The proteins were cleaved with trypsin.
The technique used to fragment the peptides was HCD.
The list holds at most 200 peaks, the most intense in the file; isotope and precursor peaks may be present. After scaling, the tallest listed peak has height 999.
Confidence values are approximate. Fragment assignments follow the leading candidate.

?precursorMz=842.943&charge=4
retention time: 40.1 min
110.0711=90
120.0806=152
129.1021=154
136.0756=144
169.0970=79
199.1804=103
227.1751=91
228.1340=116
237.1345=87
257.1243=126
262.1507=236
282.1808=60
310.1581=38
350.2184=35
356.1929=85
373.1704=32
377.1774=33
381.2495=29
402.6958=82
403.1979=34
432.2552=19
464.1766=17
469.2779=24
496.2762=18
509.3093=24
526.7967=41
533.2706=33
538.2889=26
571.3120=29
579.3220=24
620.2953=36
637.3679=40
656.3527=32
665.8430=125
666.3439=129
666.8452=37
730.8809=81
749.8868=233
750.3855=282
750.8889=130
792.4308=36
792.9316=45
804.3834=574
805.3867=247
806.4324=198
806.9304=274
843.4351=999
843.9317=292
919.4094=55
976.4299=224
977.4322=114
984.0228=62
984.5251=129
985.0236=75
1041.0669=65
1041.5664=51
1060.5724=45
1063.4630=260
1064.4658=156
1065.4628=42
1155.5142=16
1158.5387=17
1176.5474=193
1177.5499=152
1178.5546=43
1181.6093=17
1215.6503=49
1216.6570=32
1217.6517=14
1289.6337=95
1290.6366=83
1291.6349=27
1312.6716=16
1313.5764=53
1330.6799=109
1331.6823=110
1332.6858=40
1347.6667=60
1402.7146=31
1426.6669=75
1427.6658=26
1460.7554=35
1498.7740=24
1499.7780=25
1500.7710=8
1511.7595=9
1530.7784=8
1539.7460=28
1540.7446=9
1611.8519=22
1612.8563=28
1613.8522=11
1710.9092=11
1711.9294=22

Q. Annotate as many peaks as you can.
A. y2 262.1507, y3 377.1774, y5 533.2706, y6 620.2953, y8 804.3834, y8²⁺ 402.6958, y9 919.4094, y10 976.4299, y11 1063.4630, y12 1176.5474, y13 1289.6337, y14 1402.7146, y15 1530.7784, b2 237.1345, b3 350.2184, b9²⁺ 526.7967, b10 1215.6503, b11 1330.6799, b11²⁺ 665.8430, b13 1498.7740, b13²⁺ 749.8868, b14 1611.8519, b14²⁺ 806.4324, b15 1710.9092, b17²⁺ 984.0228, b17³⁺ 656.3527, y12-H2O 1158.5387, b11-H2O 1312.6716, internal-PA 169.0970, internal-LI-CO 199.1804, internal-LI 227.1751, internal-IN 228.1340, internal-QQ 257.1243, internal-PAI 282.1808, internal-VQQ 356.1929, internal-LSGD 373.1704, internal-PAIV 381.2495, internal-NAYD 464.1766, internal-IVQQ 469.2779, internal-PAIVQ 509.3093, internal-PAIVQQ 637.3679, H immonium 110.0711, F immonium 120.0806, Y immonium 136.0756, y8²⁺ M+1 403.1979, b11²⁺ M+1 666.3439, b11²⁺ M+2 666.8452, b13²⁺ M+1 750.3855, b13²⁺ M+2 750.8889, y8 M+1 805.3867, b14²⁺ M+1 806.9304, y10 M+1 977.4322, b17²⁺ M+1 984.5251, b17²⁺ M+2 985.0236, y11 M+1 1064.4658, y11 M+2 1065.4628, y12 M+1 1177.5499, y12 M+2 1178.5546, b10 M+1 1216.6570, b10 M+2 1217.6517, y13 M+1 1290.6366, y13 M+2 1291.6349, b11 M+1 1331.6823, b11 M+2 1332.6858, b13 M+1 1499.7780, b13 M+2 1500.7710, b14 M+1 1612.8563, b14 M+2 1613.8522

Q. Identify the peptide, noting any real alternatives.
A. VHLKFEINAYDPAIVQQLILSGDPSSGVDSR (prob. 99%)

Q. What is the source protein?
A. Dual E2 ubiquitin-conjugating enzyme/E3 ubiquitin-protein ligase BIRC6 (BIRC6, Q9NR09), residues 420 to 450.

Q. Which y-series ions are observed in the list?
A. y2, y3, y5, y6, y8, y9, y10, y11, y12, y13, y14 and y15.

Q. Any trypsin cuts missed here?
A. Yes, 1: after K4.